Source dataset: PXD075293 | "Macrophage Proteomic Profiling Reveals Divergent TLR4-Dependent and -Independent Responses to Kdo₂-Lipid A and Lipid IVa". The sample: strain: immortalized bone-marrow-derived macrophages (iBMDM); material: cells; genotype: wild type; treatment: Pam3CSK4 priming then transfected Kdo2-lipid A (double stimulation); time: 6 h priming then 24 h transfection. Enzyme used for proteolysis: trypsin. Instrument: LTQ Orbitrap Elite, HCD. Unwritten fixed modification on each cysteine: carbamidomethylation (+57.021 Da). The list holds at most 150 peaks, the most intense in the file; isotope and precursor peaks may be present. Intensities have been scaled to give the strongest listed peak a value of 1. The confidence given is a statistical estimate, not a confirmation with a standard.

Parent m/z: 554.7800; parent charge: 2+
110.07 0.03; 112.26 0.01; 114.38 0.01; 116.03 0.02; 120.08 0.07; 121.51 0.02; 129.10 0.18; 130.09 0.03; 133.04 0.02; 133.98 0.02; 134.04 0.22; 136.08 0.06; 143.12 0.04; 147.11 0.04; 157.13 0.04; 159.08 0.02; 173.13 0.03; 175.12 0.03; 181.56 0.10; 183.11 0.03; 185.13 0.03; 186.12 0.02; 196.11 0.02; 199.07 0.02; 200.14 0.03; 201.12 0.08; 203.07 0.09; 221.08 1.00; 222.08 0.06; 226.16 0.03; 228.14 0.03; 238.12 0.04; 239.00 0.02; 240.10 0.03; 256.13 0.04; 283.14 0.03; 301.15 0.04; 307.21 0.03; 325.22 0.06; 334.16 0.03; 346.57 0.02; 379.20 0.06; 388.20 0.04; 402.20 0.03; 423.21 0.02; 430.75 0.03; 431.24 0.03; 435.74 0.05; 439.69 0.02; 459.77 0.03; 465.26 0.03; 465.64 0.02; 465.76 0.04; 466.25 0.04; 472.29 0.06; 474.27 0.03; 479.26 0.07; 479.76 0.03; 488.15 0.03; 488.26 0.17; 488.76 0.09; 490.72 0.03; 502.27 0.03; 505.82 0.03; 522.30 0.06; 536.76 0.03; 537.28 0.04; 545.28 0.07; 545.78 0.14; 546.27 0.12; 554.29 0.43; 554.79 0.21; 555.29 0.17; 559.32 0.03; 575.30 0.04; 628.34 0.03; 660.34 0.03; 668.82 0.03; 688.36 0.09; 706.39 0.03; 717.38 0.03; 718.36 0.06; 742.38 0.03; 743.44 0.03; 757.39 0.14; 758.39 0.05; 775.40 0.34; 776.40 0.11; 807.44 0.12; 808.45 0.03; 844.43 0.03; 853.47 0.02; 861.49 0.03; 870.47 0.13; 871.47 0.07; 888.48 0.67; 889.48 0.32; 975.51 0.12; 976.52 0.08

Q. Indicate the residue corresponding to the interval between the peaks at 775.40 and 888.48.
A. The spacing comes out at 113.08. That corresponds to leucine or isoleucine (L/I), residue mass 113.08.

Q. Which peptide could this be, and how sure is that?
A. KPVFSESLSD
P(correct): 99%

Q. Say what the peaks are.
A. 221.08 = y2, 888.48 = b8, 775.40 = b7, 889.48 = b8 M+1, 134.04 = y1, 488.26 = b9^2, 757.39 = b7-H2O, 545.78 = p-H2O^2, 870.47 = b8-H2O, 546.27 = p-H2O^2 M+1, 975.51 = b9, 776.40 = b7 M+1, 688.36 = b6, 203.07 = y2-H2O, 488.76 = b9^2 M+1, 976.52 = b9 M+1, 201.12 = int(SL), 120.08 = imm(F), 479.26 = b9-H2O^2, 871.47 = b8-H2O M+1, 472.29 = b4, 222.08 = y2 M+1, 379.20 = b7-H2O^2, 325.22 = b3, 435.74 = b8-H2O^2, 758.39 = b7-H2O M+1, 388.20 = b7^2, 226.16 = b2, 559.32 = b5, 173.13 = int(SL-CO), 307.21 = b3-H2O, 183.11 = int(SL-H2O), 479.76 = b9-H2O^2 M+1, 334.16 = y3, 116.03 = y1-H2O

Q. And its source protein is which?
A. Mitochondrial import inner membrane translocase subunit Tim8 A (Timm8a1, Q9WVA2), residues 88 to 97.